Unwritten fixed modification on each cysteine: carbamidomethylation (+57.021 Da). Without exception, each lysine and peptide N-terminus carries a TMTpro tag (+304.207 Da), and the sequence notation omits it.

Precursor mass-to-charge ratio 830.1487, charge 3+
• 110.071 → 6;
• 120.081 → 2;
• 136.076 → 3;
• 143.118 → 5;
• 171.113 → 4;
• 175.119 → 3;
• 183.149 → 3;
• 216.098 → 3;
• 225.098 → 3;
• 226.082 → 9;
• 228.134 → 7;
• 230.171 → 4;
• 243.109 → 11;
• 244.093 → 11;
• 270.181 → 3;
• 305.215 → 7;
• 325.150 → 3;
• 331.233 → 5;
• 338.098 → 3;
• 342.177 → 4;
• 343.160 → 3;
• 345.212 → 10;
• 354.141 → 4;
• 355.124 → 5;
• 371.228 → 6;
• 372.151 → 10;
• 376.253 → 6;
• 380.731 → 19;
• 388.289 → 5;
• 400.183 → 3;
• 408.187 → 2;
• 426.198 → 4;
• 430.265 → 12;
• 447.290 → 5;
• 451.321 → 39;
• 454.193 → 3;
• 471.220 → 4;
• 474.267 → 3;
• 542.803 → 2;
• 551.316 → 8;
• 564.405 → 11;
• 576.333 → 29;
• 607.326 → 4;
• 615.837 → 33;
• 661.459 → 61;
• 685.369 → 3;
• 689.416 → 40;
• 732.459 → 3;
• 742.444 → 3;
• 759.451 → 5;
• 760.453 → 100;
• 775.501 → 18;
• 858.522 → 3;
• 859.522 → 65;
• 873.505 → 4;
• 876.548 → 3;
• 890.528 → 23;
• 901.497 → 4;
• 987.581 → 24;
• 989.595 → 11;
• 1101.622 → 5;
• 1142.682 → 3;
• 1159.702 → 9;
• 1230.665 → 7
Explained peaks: 143.118 AV-28 internal; 171.113 AV internal; 216.098 NE-28 internal; 226.082 NE-18 internal; 228.134 VQ internal; 243.109 QN internal; 244.093 NE internal; 270.181 VGL internal; 305.215 tag ion; 325.150 NEV-18 internal; 331.233 y3^2; 342.177 VQN internal; 343.160 NEV internal; 354.141 QNE-18 internal; 372.151 QNE internal; 376.253 b1; 400.183 NEVG internal; 426.198 VDNP internal; 447.290 b2; 451.321 y1; 471.220 VQNE internal; 564.405 y2; 576.333 b3; 661.459 y3; 689.416 b4; 732.459 a5; 742.444 b5-18; 760.453 b5; 775.501 y4; 859.522 b6; 873.505 y5-17; 890.528 y5; 987.581 b7; 989.595 y6; 1101.622 b8; 1142.682 y8-17; 1159.702 y8; 1230.665 b9
Best candidate: AAELAVQNEVGLVDNPLK
Confidence in the match: 99%
Modifications: only the fixed ones
Calculated mass: 2487.4194 Da
Share of listed intensity explained: 78%
Bonds covered: 16 of 17
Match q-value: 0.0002
From protein: DnaJ homolog subfamily C member 17 (DNAJC17, Q9NVM6)
Position in protein: 226-243
Species: Homo sapiens
Observed mass: 2487.424 Da

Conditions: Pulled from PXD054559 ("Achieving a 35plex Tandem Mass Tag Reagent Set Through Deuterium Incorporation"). Taxon: Homo sapiens. Sample details: material: cells. Digestion: trypsin. Frag. method: HCD.